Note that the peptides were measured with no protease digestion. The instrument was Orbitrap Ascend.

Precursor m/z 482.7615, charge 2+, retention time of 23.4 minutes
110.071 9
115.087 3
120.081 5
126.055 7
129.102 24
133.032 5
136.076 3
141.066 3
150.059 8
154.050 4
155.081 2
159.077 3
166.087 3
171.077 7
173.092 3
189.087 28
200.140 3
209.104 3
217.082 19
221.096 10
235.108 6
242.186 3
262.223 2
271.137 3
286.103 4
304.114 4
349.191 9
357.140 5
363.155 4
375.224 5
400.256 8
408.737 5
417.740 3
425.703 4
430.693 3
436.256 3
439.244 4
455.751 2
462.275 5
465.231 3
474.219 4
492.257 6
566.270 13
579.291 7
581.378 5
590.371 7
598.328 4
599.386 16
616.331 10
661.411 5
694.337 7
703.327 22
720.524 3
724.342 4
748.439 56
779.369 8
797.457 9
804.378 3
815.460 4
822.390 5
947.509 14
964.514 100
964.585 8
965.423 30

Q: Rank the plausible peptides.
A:
#1 SESAKIKAM - 99%

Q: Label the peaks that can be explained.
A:
150.059	y1
221.096	y2
349.191	y3
462.275	y4
590.371	y5
661.411	y6
748.439	y7
439.244	y8++
217.082	b2
304.114	b3
616.331	b6
815.460	b8
286.103	b3-H2O
357.140	b4-H2O
797.457	b8-H2O
189.087	a2
964.514	p
400.256	internal-SAKI